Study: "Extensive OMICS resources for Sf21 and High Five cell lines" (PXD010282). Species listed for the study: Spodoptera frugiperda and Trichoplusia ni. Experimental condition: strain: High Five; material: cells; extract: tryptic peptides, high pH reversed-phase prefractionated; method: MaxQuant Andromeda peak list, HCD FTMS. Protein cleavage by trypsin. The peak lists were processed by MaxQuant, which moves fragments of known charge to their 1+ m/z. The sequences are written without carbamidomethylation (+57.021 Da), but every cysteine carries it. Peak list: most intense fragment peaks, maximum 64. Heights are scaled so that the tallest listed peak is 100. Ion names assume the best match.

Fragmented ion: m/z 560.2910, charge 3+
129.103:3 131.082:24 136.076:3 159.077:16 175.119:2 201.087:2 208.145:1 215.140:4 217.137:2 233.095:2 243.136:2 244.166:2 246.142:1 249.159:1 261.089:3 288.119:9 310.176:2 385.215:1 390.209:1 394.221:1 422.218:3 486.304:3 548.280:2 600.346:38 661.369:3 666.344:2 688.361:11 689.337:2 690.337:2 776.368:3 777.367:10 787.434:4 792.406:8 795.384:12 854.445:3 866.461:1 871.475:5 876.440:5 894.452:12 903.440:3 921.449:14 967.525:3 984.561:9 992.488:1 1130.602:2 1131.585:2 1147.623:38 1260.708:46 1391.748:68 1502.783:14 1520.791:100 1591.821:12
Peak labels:
y1+ 175.12
y3+ 390.21
y5+ 600.35
y7+ 871.48
y8+ 984.56
y9+ 1147.62
y10+ 1260.71
y11+ 1391.75
y12+ 1520.79
y13+ 1591.82
b2+ 159.08
b3+ 288.12
y7-NH3+ 854.45
y8-NH3+ 967.53
y9-NH3+ 1130.60
y12-H2O+ 1502.78
a2+ 131.08
internal AE 201.09
internal EM-CO 233.10
internal EM 261.09
internal YLRD 548.28
Y immonium 136.08
Top hit: SAEMLYLRDPLNTR
Confidence: 0.50
Also possible: SAEMLYIRDPLNTR (prob. 0.50)